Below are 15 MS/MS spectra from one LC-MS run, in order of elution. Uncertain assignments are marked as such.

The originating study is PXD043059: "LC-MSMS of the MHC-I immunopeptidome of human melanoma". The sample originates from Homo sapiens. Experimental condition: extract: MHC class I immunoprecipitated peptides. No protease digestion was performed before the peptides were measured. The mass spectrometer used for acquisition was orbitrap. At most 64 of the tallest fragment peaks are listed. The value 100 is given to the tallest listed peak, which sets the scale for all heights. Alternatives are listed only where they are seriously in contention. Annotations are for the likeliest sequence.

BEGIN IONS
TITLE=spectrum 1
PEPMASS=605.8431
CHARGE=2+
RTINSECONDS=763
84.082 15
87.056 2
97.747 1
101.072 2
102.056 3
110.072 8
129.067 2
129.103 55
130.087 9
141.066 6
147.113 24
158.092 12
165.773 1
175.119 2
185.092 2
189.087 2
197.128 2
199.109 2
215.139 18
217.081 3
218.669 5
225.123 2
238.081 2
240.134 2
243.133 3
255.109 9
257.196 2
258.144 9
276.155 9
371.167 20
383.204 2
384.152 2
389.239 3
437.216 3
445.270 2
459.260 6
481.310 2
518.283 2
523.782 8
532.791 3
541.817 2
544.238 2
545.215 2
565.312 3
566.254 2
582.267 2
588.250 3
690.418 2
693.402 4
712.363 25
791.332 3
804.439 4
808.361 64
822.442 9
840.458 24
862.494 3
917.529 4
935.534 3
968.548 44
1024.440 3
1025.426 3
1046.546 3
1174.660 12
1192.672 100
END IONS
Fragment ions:
mz,ion
147.113,y1
276.155,y2
389.239,y3
518.283,y4
712.363,y6
840.458,y7
968.548,y8
243.133,b2
693.402,b6
822.442,b7
935.534,b8
532.791,b9^2
129.103,y1-H2O
130.087,y1-NH3
258.144,y2-H2O
225.123,b2-H2O
481.310,b4-H2O
804.439,b7-H2O
917.529,b8-H2O
459.260,b8-H2O^2
523.782,b9-H2O^2
102.056,a1
215.139,a2
437.216,int GHEI
84.082,immonium K-NH3
110.072,immonium H
Candidates:
1. EIKKGHEIEK 99%
Chemical formula: C53H91N15O17
From protein: Microtubule-associated tumor suppressor 1 (MTUS1, Q9ULD2)
Location: 1072-1081
Observed mass: 1209.672 Da

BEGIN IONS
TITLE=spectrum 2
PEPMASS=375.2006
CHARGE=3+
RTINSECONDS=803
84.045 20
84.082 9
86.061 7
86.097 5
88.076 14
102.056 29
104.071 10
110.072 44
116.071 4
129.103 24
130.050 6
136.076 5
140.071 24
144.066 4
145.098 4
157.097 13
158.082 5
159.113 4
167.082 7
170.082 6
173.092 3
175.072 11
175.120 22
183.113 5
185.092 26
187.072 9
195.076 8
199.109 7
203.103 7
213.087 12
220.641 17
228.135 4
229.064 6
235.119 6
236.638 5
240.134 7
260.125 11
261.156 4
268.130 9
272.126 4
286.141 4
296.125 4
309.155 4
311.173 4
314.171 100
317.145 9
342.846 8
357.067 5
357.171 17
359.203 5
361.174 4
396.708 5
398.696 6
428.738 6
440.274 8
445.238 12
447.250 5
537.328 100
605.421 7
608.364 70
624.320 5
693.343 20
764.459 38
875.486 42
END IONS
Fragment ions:
mz,ion
175.120,y1
440.274,y3
220.641,y3^2
537.328,y4
608.364,y5
764.459,y7
447.250,y8^2
875.486,y8-H2O
213.087,b2-H2O
102.056,a1
203.103,a2
129.103,int GV-CO
157.097,int GV
187.072,int EG
228.135,int GVA
235.119,int PH
268.130,int EGV-H2O
286.141,int EGV
84.045,immonium E-H2O
84.082,immonium K-NH3
110.072,immonium H
Candidates:
1. ETEGVAPHKR 99%
Chemical formula: C47H78N16O16
From protein: Little elongation complex subunit 2 (ICE2, Q659A1)
Location: 970-979
Observed mass: 1122.580 Da

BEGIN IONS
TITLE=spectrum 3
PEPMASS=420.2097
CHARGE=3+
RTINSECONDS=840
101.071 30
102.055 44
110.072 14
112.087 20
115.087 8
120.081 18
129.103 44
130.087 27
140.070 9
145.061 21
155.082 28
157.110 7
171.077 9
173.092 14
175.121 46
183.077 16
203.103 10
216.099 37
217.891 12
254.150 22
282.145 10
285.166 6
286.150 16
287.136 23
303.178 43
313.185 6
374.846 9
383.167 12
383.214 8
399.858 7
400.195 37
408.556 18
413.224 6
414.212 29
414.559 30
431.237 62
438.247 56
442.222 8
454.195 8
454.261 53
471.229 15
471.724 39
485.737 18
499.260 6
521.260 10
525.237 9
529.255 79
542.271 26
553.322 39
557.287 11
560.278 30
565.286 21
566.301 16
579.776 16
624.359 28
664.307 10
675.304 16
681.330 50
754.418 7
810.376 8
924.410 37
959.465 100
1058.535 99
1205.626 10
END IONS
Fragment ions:
mz,ion
175.121,y1
303.178,y2
431.237,y3
560.278,y4
675.304,y5
959.465,y7
1058.535,y8
565.286,y9^2
157.110,y1-H2O
285.166,y2-H2O
286.150,y2-NH3
413.224,y3-H2O
542.271,y4-H2O
471.229,y7-H2O^2
471.724,y7-NH3^2
521.260,y8-NH3^2
183.077,b2-H2O
282.145,b3-H2O
438.247,b4-H2O
566.301,b5-H2O
681.330,b6-H2O
810.376,b7-H2O
102.055,a1
173.092,a2
414.212,p-H2O^3
400.195,int RQD
499.260,int VRQD
101.071,immonium Q
112.087,immonium R-NH3
Candidates:
1. EAVRQDEQQR 99%
Chemical formula: C49H83N19O20
From protein: Ribosome-binding protein 1 (RRBP1, Q9P2E9)
Location: 843-852
Observed mass: 1257.607 Da
Apparently also in the isolation window: SGAAVAAHR, charge 2, m/z 420.23; its peaks: b2 145.061, b3 216.099, b4 287.136, y3 383.214, y5 553.322, y6 624.359

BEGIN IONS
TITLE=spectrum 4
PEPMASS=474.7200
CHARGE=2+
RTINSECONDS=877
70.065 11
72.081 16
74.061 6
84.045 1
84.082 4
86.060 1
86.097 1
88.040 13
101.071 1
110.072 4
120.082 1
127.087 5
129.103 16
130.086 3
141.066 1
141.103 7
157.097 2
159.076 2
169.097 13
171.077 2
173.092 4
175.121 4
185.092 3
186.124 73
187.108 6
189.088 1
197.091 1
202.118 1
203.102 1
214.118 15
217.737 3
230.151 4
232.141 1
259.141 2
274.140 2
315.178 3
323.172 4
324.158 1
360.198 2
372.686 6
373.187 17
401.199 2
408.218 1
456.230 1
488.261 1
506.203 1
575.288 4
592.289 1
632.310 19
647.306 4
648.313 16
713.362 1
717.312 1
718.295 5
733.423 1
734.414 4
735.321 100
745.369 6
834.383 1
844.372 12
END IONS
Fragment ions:
mz,ion
175.121,y1
232.141,y2
360.198,y3
488.261,y4
575.288,y5
632.310,y6
735.321,y7
834.383,y8
214.118,b2
718.295,y7-NH3
197.091,b2-NH3
186.124,a2
72.081,immonium V
84.045,immonium Q-NH3
101.071,immonium Q
Candidates:
1. NVCGSQQGR 99%
Chemical formula: C35H61N15O14S
From protein: L-dopachrome tautomerase (DCT, P40126)
Location: 50-58
Observed mass: 947.425 Da

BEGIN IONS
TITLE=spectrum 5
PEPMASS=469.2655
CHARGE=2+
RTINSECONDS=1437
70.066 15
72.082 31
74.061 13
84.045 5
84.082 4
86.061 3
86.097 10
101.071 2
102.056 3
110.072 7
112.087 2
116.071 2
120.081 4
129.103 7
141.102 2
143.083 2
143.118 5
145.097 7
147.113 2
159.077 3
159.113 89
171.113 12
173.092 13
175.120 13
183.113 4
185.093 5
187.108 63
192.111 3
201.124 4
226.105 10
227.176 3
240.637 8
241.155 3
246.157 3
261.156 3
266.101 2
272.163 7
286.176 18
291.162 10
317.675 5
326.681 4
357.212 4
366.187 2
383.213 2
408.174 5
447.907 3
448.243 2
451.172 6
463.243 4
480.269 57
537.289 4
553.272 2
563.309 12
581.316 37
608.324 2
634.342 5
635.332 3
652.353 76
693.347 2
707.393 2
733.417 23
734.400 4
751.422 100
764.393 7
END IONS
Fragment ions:
mz,ion
175.120,y1
246.157,y2
383.213,y3
480.269,y4
240.637,y4^2
581.316,y5
291.162,y5^2
652.353,y6
326.681,y6^2
751.422,y7
187.108,b2
286.176,b3
357.212,b4
366.187,y3-NH3
463.243,y4-NH3
563.309,y5-H2O
634.342,y6-H2O
635.332,y6-NH3
317.675,y6-H2O^2
733.417,y7-H2O
734.400,y7-NH3
159.113,a2
143.118,int VA-CO
145.097,int AT-CO
171.113,int VA
173.092,int AT
272.163,int VAT
70.066,immonium P
72.082,immonium V
74.061,immonium T
110.072,immonium H
112.087,immonium R-NH3
Candidates:
1. SVVATPHAR 99%
Chemical formula: C40H68N14O12
From protein: Amyloid-beta A4 precursor protein-binding family A member 3 (APBA3, O96018)
Location: 533-541
Observed mass: 936.516 Da

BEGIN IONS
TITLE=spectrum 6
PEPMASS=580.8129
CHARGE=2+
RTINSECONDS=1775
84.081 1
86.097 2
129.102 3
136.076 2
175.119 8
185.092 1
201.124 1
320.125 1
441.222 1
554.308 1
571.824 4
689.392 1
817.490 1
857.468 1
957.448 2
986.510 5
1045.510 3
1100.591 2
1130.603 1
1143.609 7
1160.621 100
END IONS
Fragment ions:
mz,ion
175.119,y1
441.222,y3
554.308,y4
857.468,b7
986.510,b8
320.125,b3-H2O
1160.621,p
86.097,immonium L/I
136.076,immonium Y
Candidates:
1. SSYIRIHER 75%
2. SSYLRIHER 10%
Leucine and isoleucine cannot be told apart here.
Observed mass: 1159.611 Da

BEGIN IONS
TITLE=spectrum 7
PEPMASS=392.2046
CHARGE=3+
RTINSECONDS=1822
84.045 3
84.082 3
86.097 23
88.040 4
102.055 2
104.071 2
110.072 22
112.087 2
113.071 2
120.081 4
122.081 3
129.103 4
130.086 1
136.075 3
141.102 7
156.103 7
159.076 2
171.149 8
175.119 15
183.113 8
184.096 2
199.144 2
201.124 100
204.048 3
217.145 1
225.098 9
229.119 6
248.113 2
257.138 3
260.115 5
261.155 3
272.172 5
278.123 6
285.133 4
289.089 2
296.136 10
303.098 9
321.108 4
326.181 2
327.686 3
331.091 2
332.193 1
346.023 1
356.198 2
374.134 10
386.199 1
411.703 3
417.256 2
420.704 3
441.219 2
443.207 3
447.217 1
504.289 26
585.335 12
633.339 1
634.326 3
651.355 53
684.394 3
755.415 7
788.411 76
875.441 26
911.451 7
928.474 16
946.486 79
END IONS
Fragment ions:
mz,ion
175.119,y1
417.256,y3
504.289,y4
651.355,y5
326.181,y5^2
788.411,y6
875.441,y7
946.486,y8
229.119,b2
633.339,y5-H2O
634.326,y5-NH3
928.474,y8-H2O
88.040,a1
201.124,a2
386.199,p-H2O^3
159.076,int AS
225.098,int SH
257.138,int HF-CO
278.123,int ASH-H2O
285.133,int HF
296.136,int ASH
86.097,immonium L/I
110.072,immonium H
112.087,immonium R-NH3
120.081,immonium F
Candidates:
1. DIASHFSNKR 99%
Chemical formula: C50H79N17O16
From protein: Activity-dependent neuroprotector homeobox protein (ADNP, Q9H2P0)
Location: 799-808
Observed mass: 1173.592 Da

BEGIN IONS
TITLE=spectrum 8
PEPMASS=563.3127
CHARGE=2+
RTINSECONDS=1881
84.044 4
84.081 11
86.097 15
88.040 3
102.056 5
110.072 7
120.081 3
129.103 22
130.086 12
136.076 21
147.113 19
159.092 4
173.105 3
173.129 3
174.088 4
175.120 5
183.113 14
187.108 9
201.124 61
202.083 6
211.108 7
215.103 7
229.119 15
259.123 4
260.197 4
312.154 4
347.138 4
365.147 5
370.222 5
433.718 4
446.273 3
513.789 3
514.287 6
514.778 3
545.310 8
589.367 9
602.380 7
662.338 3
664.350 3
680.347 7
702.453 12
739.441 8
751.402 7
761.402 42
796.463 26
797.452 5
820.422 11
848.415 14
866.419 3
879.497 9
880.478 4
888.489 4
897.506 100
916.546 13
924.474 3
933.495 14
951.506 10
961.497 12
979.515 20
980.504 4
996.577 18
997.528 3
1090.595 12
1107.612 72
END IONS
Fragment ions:
mz,ion
147.113,y1
260.197,y2
446.273,y3
602.380,y4
739.441,y5
370.222,y5^2
796.463,y6
897.506,y7
996.577,y8
229.119,b2
680.347,b6
866.419,b7
433.718,b7^2
979.515,b8
129.103,y1-H2O
130.086,y1-NH3
879.497,y7-H2O
880.478,y7-NH3
211.108,b2-H2O
312.154,b3-H2O
662.338,b6-H2O
848.415,b7-H2O
961.497,b8-H2O
102.056,a1
201.124,a2
84.044,immonium E-H2O
84.081,immonium K-NH3
86.097,immonium L/I
110.072,immonium H
159.092,immonium W
Candidates:
1. EVTGHRWLK 99%
Chemical formula: C51H80N16O13
From protein: Basigin (BSG, P35613)
Location: 165-173
Observed mass: 1124.611 Da

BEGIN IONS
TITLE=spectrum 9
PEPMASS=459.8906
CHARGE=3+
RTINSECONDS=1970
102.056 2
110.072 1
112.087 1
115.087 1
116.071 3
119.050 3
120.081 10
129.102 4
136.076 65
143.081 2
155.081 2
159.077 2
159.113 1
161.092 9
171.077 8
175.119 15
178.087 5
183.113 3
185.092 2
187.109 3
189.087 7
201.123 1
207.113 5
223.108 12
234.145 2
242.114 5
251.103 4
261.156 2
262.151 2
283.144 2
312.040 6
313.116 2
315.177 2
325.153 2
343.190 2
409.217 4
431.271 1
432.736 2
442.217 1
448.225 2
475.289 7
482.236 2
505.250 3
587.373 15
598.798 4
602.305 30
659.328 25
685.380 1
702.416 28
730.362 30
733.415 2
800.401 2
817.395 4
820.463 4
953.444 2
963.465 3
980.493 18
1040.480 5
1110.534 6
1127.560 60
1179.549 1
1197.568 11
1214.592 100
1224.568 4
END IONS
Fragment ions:
mz,ion
175.119,y1
431.271,y3
587.373,y4
409.217,y6^2
980.493,y7
1127.560,y8
1214.592,y9
251.103,b2
685.380,y5-NH3
343.190,y5-NH3^2
800.401,y6-NH3
963.465,y7-NH3
482.236,y7-NH3^2
1110.534,y8-NH3
1197.568,y9-NH3
598.798,y9-H2O^2
223.108,a2
112.087,immonium R-NH3
120.081,immonium F
136.076,immonium Y
Candidates:
1. YSFYDDRQKR 99%
Chemical formula: C61H88N18O19
From protein: General transcription factor 3C polypeptide 3 (GTF3C3, Q9Y5Q9)
Location: 656-665
Observed mass: 1376.650 Da

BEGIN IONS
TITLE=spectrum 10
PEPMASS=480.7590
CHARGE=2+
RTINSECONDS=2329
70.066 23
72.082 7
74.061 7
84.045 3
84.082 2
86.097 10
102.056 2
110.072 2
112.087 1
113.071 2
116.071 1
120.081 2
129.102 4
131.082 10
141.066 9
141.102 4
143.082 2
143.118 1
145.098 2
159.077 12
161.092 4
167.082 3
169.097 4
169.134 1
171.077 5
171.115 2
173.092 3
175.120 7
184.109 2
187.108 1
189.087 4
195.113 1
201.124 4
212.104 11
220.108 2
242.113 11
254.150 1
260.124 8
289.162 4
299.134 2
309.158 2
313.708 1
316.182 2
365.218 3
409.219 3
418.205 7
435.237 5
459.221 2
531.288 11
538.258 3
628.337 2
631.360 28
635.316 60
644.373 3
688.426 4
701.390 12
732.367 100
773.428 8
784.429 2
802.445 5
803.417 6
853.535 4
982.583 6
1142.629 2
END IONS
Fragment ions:
mz,ion
175.120,y1
289.162,y2
418.205,y3
531.288,y4
644.373,y5
701.390,y6
802.445,y7
159.077,b2
260.124,b3
784.429,y7-H2O
141.066,b2-H2O
242.113,b3-H2O
299.134,b4-H2O
131.082,a2
74.061,immonium T
84.045,immonium E-H2O
86.097,immonium L/I
102.056,immonium E
112.087,immonium R-NH3
Candidates:
1. SATGLIENR 99%
Chemical formula: C39H69N13O15
From protein: Actin-binding protein WASF1 (WASF1, Q92558)
Location: 299-307
Observed mass: 959.503 Da

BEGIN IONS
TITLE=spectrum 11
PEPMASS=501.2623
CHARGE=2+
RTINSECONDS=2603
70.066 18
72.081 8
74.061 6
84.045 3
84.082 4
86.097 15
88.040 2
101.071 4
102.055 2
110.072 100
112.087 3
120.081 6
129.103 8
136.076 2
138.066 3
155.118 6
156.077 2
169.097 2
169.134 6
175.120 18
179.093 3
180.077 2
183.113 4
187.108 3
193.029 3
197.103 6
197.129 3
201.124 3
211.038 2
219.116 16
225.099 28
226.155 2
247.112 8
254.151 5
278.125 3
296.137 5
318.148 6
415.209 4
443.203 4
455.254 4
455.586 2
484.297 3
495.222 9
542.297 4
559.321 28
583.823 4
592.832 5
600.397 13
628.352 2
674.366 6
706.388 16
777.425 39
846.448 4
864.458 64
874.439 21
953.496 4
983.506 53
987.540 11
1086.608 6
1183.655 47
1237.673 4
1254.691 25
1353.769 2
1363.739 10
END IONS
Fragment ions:
mz,ion
559.321,y5
706.388,y6
777.425,y7
864.458,y8
225.099,b2
296.137,b3
443.203,b4
88.040,y1-H2O
542.297,y5-NH3
846.448,y8-H2O
278.125,b3-H2O
197.103,a2
415.209,a4
169.134,int VP-CO
197.129,int VP
70.066,immonium P
72.081,immonium V
74.061,immonium T
110.072,immonium H
112.087,immonium R-NH3
120.081,immonium F
Candidates:
1. HSAFVPTRS 95%
Chemical formula: C44H68N14O13
From protein: Insulin receptor substrate 1 (IRS1, P35568)
Location: 573-581
Observed mass: 1000.510 Da

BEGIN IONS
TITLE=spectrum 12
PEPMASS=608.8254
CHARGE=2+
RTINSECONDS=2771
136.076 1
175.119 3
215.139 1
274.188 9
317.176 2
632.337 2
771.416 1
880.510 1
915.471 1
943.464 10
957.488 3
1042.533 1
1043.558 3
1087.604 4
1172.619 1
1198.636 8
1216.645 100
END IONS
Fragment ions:
mz,ion
175.119,y1
274.188,y2
632.337,y6
1087.604,y9
943.464,b8
1042.533,b9
771.416,y7-NH3
957.488,y8-NH3
215.139,a2
915.471,a8
1216.645,p
Candidates:
1. ELWRATGEVR 90%
Chemical formula: C53H85N17O16
From protein: N-acylglucosamine 2-epimerase (RENBP, P51606)
Location: 143-152
Observed mass: 1215.636 Da

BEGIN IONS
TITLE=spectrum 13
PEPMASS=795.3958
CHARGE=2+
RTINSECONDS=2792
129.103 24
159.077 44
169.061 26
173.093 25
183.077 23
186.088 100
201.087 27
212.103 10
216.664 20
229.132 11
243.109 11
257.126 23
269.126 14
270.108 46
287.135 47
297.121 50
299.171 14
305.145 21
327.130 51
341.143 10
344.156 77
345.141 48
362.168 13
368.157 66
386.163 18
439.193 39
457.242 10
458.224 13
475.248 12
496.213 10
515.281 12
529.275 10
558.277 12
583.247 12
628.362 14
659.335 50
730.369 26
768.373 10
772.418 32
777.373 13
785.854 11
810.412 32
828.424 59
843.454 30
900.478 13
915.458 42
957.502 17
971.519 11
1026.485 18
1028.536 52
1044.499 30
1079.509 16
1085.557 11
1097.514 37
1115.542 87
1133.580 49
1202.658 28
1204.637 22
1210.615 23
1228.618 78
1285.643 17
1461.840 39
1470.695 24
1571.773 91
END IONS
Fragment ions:
mz,ion
305.145,y3
362.168,y4
475.248,y5
1133.580,y12
1204.637,y13
201.087,b2
386.163,b5
828.424,b10
915.458,b11
458.224,b11^2
1044.499,b12
1115.542,b13
558.277,b13^2
1228.618,b14
1285.643,b15
1470.695,b17
159.077,y2-H2O
287.135,y3-H2O
344.156,y4-H2O
345.141,y4-NH3
457.242,y5-H2O
971.519,y10-H2O
183.077,b2-H2O
297.121,b4-H2O
368.157,b5-H2O
439.193,b6-H2O
496.213,b7-H2O
583.247,b8-H2O
810.412,b10-H2O
1026.485,b12-H2O
1097.514,b13-H2O
1210.615,b14-H2O
173.093,a2
186.088,int GQ
243.109,int GQG
257.126,int AGGA
299.171,int LGQ
Candidates:
1. EAGGAAGSKVSEALGQGT 99%
Chemical formula: C64H108N20O27
From protein: Dermokine (DMKN, Q6E0U4)
Location: 58-75
Observed mass: 1588.777 Da

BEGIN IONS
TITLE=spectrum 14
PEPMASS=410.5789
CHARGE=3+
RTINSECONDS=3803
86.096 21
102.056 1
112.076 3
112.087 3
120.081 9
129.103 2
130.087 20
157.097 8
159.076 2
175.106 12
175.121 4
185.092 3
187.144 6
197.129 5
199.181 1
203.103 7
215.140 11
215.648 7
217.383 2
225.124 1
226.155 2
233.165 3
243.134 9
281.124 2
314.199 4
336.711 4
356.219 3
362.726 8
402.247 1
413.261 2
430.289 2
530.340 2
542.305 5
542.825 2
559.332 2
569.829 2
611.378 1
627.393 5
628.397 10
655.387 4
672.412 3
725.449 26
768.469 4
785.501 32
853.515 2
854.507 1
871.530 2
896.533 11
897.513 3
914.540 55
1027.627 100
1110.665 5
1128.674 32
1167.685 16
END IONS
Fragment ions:
mz,ion
175.121,y1
430.289,y3
215.648,y3^2
559.332,y4
672.412,y5
336.711,y5^2
785.501,y6
914.540,y7
1027.627,y8
1128.674,y9
203.103,b2
413.261,y3-NH3
542.305,y4-NH3
655.387,y5-NH3
768.469,y6-NH3
896.533,y7-H2O
897.513,y7-NH3
1110.665,y9-H2O
185.092,b2-H2O
175.106,a2
187.144,int TL-CO
197.129,int TL-H2O
215.140,int TL
225.124,int LE-H2O
243.134,int LE
356.219,int LEL
86.096,immonium L/I
102.056,immonium E
112.087,immonium R-NH3
Candidates:
1. TTLELLEVRR 99%
Chemical formula: C53H96N16O17
From protein: Spectrin beta chain, non-erythrocytic 1 (SPTBN1, Q01082)
Location: 2080-2089
Observed mass: 1228.715 Da

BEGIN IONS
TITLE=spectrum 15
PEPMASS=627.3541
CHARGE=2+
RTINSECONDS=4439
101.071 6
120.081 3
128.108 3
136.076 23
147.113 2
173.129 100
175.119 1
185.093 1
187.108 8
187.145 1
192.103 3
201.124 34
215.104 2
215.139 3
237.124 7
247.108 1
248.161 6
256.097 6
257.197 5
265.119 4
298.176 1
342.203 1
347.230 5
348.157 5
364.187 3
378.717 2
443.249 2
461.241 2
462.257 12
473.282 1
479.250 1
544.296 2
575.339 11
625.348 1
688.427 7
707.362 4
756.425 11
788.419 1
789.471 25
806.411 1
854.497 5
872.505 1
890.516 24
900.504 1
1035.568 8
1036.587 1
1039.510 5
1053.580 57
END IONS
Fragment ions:
mz,ion
147.113,y1
248.161,y2
347.230,y3
462.257,y4
575.339,y5
688.427,y6
789.471,y7
890.516,y8
1053.580,y9
201.124,b2
364.187,b3
872.505,y8-H2O
1035.568,y9-H2O
173.129,a2
187.108,int DV-CO
187.145,int TL-CO
215.104,int DV
215.139,int TL
237.124,int YT-CO
247.108,int YT-H2O
265.119,int YT
342.203,int LID
443.249,int TLID
479.250,int YTTL
136.076,immonium Y
Candidates:
1. TVYTTLIDVTK 99%
Chemical formula: C57H96N12O19
From protein: Acid ceramidase (ASAH1, Q13510)
Location: 368-378
Observed mass: 1252.694 Da